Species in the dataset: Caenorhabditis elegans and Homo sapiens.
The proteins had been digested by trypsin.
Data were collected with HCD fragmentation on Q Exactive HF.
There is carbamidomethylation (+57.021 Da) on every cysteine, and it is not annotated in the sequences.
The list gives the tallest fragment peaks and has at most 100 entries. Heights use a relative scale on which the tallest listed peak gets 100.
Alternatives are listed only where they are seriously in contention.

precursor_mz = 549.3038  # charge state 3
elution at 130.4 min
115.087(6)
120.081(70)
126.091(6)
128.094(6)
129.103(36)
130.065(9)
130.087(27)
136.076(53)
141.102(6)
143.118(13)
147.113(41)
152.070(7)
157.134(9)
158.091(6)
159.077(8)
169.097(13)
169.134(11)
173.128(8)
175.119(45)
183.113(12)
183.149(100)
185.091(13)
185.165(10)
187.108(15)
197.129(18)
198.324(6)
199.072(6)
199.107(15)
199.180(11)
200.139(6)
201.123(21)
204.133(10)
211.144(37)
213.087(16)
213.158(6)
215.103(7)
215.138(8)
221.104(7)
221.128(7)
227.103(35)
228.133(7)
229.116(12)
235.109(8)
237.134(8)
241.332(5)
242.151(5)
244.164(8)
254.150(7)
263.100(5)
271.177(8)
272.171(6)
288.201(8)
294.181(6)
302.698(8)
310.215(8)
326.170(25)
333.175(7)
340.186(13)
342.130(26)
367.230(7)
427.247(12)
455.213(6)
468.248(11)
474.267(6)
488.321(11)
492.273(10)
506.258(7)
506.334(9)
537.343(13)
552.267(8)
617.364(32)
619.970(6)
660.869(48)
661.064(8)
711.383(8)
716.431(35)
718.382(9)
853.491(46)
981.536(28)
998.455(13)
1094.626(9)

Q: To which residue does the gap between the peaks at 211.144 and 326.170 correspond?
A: It works out to 115.026, which fits aspartate (D) (residue mass 115.027).

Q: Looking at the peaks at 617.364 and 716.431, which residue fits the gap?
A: Measured gap 99.067 versus residue mass 99.068: a match to valine (V).

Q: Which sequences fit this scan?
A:
#1 PLDPELQHVESILR (very strong)

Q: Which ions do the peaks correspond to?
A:
m/z 175.12: y1
m/z 288.20: y2
m/z 488.32: y4
m/z 617.36: y5
m/z 716.43: y6
m/z 853.49: y7
m/z 427.25: y7 2+
m/z 981.54: y8
m/z 1094.63: y9
m/z 660.87: y11 2+
m/z 718.38: y12 2+
m/z 211.14: b2
m/z 326.17: b3
m/z 552.27: b5
m/z 158.09: y1-NH3
m/z 271.18: y2-NH3
m/z 183.15: a2
m/z 340.19: int. PEL
m/z 342.13: int. DPE
m/z 455.21: int. LDPE
m/z 468.25: int. PELQ